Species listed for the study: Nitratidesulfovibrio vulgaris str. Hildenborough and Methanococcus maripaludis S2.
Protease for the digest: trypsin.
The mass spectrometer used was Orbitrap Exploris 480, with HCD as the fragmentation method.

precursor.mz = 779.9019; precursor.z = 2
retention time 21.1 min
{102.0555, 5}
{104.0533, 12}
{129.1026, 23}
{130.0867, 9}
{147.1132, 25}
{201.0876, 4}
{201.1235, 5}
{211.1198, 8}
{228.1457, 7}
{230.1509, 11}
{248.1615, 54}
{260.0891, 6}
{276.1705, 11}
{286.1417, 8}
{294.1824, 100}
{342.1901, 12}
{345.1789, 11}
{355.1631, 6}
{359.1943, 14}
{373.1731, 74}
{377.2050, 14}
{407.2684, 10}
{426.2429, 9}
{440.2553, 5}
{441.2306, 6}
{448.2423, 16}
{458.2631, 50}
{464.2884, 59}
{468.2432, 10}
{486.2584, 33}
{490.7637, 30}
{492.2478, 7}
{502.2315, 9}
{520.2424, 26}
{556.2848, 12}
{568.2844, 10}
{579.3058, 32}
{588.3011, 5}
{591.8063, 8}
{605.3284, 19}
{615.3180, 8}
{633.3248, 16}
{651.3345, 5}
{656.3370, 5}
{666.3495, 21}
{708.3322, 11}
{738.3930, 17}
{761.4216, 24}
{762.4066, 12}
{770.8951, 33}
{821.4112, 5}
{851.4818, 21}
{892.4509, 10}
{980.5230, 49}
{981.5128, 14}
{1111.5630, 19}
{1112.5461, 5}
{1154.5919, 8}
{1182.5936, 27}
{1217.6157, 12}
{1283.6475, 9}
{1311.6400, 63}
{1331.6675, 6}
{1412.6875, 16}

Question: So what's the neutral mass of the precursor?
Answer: 1557.789 Da, where the mass equals 2 times (m/z − 1.00728).

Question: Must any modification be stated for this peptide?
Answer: No, nothing to report.

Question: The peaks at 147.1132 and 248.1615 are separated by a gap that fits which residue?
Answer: The spacing comes out at 101.0483. That corresponds to threonine (T), residue mass 101.0477.

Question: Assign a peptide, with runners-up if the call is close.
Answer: {"ARNPEVALEMAETK": "99%"}

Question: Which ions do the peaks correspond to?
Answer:
ion	m/z
imm. E	102.0555
imm. M	104.0533
y1-H2O	129.1026
y1-NH3	130.0867
y1	147.1132
internal AE	201.0876
b2-NH3	211.1198
b2	228.1457
y2-H2O	230.1509
y2	248.1615
b3	342.1901
y3-H2O	359.1943
y3	377.2050
b8++	426.2429
y4	448.2423
b9++	490.7637
b10++	556.2848
b5	568.2844
b11++	591.8063
y6	708.3322
b7	738.3930
prec-H2O++	770.8951
y7	821.4112
b8	851.4818
y8	892.4509
b9	980.5230
b10	1111.5630
b11	1182.5936
y11	1217.6157
a12	1283.6475
b12	1311.6400
y12	1331.6675
b13	1412.6875

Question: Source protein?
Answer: H(2)/formate:CoB-CoM heterodisulfide,ferredoxin reductase subunit B1 (hdrB1, Q6LY38, Methanococcus maripaludis), residues 207 to 220.

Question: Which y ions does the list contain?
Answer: y1, y2, y3, y4, y6, y7, y8, y11 and y12.

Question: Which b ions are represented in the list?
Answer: b2, b3, b5, b7, b8, b9, b10, b11, b12 and b13.

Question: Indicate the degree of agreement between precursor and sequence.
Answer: Calculated m/z 779.8983 implies an error of +4.6 ppm.